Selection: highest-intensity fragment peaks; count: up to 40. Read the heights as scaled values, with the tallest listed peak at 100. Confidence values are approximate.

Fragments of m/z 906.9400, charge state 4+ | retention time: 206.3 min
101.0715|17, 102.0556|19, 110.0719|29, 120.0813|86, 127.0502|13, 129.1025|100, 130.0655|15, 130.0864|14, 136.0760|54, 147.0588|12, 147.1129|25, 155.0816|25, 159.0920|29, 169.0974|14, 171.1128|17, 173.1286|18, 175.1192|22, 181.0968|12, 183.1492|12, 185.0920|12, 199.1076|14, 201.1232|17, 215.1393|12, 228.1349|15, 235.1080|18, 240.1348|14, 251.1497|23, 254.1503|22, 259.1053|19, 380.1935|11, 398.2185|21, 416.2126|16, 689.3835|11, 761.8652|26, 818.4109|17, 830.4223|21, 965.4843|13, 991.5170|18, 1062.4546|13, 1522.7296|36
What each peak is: y1 +K (147.1129); y6 (689.3835); y8 +FE (965.4843); y13 (1522.7296); y13++ (761.8652); y1-H2O (129.1025); y1-NH3 (130.0864); internal PGV (254.1503); Imm-E (102.0556); Imm-F (120.0813); Imm-W (159.0920)
Rank 1: GDSPGVVWFKDSVGVSGN(+0.98)LSLPTTEEFEDDAIKK (toss-up, 45%); GDSPGVVWFKDSVGVSGNLSLPTTEEFEDDAIKK at M+1 (long shot, 10%)
A deamidated peptide is hard to tell from a heavier isotope of the unmodified one.
Measured neutral mass: 3623.731 Da

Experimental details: Sample: Homo sapiens. Conditions of this sample: material: peripheral blood mononuclear cells; treatment: inflammatory stimulation plus dexamethasone; extract: cytoplasmic proteins. Protein cleavage by trypsin. MS2 fragmentation method: HCD.